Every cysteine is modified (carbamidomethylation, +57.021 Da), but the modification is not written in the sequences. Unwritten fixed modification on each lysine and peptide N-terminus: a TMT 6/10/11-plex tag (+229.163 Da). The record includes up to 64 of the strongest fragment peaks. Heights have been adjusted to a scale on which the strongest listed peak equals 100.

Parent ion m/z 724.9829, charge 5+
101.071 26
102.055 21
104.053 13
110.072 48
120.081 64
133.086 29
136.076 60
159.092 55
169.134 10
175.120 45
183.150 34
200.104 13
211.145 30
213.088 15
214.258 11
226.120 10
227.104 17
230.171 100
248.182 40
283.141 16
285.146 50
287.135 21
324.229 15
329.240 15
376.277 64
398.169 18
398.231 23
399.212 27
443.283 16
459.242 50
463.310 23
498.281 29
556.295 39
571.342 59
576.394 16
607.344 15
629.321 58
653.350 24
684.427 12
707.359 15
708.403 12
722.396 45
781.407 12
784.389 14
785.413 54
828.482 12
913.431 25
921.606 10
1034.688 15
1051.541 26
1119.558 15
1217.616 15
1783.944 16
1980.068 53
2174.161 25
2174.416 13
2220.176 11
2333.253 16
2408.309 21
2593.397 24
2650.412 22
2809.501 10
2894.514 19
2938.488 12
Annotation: y1 +R (175.120); y3 +SH (399.212); y4 +V (498.281); y5 +M (629.321); y7 +GV (785.413); b1 +V (329.240); b2 +N (443.283); b3 +Q (571.342); b4 +I (684.427); b6 +GS (828.482); b18 (2408.309); b20 +AN (2593.397); b21 +G (2650.412); imm. Q (101.071); imm. M (104.053); imm. H (110.072); imm. W (159.092); cleaved tag (230.171)
Match: VNQIGSVTESLQACKLAQANGWGVMVSHR plus a sodium ion in place of a proton (+21.982 Da), site not determined, 40%

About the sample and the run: Taxonomy: Homo sapiens. Sample conditions: strain: iPSC line with NKX2-1 GFP and SFTPC tdTomato reporters; material: iPSC-derived alveolar epithelial type 2 cells; genotype: doxycycline-inducible KRAS G12D in AAVS1; extract: whole proteome; tmt mix: doxycycline vs vehicle. The digesting enzyme was trypsin. Measured on Q Exactive HF-X. Fragments with a clear isotope pattern were recalculated as singly charged ions.